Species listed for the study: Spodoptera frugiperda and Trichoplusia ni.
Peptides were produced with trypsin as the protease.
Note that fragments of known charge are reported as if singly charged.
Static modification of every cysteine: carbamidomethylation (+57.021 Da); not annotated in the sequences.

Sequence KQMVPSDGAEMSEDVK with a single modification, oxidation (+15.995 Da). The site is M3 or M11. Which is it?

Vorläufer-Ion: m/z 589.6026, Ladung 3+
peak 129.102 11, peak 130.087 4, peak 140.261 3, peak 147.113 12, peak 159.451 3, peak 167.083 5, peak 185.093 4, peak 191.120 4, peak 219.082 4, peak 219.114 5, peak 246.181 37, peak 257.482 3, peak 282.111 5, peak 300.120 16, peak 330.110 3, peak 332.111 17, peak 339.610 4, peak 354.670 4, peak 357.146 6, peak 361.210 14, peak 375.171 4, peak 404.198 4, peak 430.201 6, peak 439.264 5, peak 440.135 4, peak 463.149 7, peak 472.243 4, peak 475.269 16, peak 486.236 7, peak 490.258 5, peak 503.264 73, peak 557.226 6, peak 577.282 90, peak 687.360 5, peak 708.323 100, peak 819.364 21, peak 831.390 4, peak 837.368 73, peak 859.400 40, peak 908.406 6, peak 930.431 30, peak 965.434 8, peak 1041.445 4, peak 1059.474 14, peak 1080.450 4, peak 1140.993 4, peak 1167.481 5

The location is M3: KQM[Oxidation]VPSDGAEMSEDVK. Placement on M3 fits b4 at 503.264, y6 at 708.323 and y7 at 837.368; placement on M11 does not.

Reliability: 99%
Explained peaks: y1 +K at 147.113, y2 +V at 246.181, y3 +D at 361.210, y4 +E at 490.258, y5 +S at 577.282, y6 +M at 708.323, y6++ at 354.670, y7 +E at 837.368, y8 +A at 908.406, y9 +G at 965.434, y10 +D at 1080.450, y11 +S at 1167.481, b3 +KQM[Oxidation] at 404.198, b4 +V at 503.264, b6 +PS at 687.360, b8 +DG at 859.400, b8++ at 430.201, b9 +A at 930.431, b10 +E at 1059.474, y1-H2O at 129.102, y1-NH3 at 130.087, y4-H2O at 472.243, y7-H2O at 819.364, b4-CH4SO at 439.264, b4-NH3 at 486.236, a4 at 475.269, PS-H2O internal at 167.083, PS internal at 185.093, MS internal at 219.082, PSD-H2O internal at 282.111, PSD internal at 300.120, SED internal at 332.111, QM[Oxidation]V internal at 375.171, MSED internal at 463.149